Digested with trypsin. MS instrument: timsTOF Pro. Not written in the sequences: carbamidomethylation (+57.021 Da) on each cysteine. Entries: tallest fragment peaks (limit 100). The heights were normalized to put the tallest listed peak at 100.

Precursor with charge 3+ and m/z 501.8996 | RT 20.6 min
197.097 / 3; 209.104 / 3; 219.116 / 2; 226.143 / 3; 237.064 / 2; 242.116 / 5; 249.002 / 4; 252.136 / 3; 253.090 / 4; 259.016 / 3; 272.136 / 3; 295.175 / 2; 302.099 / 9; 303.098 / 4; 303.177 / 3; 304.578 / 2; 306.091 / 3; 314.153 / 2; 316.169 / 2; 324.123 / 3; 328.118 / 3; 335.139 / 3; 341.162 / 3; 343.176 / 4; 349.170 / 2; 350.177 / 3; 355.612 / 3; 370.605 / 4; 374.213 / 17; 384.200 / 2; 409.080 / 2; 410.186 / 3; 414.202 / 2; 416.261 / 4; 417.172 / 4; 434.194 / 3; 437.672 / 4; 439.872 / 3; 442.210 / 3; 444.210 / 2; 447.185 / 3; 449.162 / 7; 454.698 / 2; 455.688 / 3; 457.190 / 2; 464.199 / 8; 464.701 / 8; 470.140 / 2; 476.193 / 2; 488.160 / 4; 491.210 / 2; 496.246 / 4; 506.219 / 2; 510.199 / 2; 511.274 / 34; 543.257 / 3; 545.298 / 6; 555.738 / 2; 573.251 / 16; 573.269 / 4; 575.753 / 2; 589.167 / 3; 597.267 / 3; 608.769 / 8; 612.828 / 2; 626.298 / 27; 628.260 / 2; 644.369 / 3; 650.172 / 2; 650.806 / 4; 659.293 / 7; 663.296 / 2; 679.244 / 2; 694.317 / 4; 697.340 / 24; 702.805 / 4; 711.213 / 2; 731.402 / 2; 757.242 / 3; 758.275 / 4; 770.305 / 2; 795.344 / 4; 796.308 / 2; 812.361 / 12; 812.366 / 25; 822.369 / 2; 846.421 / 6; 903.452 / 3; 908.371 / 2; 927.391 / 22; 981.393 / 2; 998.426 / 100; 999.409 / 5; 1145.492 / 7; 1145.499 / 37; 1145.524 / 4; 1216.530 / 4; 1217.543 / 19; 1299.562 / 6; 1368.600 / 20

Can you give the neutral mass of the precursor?
M = (m/z − 1.00728) × 3 = 1502.677 Da.

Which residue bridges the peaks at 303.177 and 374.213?
The step is 71.036; alanine (A) has residue mass 71.037 and matches it.

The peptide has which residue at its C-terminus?
Arginine (R).

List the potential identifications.
1. VSTAFADDADHAQR [confident, 99%]

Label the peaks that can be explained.
| m/z | ion |
|---|---|
| 209.104 | int HA |
| 253.090 | int DH |
| 302.099 | int ADD |
| 303.177 | y2 |
| 349.170 | y6^2 |
| 374.213 | y3 |
| 449.162 | int FADD |
| 455.688 | y8-NH3^2 |
| 464.199 | y8^2 |
| 464.701 | y8^2 iso1 |
| 491.210 | y9-NH3^2 |
| 511.274 | y4 |
| 573.251 | y10^2 |
| 608.769 | y11^2 |
| 626.298 | y5 |
| 659.293 | y12^2 |
| 697.340 | y6 |
| 702.805 | y13^2 |
| 795.344 | y7-NH3 |
| 812.366 | y7 |
| 927.391 | y8 |
| 981.393 | y9-NH3 |
| 998.426 | y9 |
| 1145.499 | y10 |
| 1216.530 | y11 |
| 1299.562 | y12-H2O |
Probable co-eluting peptide: TGDSVEGAIR/2 at m/z 502.75, with y4 416.261, y6 644.369, y7 731.402, y9 903.452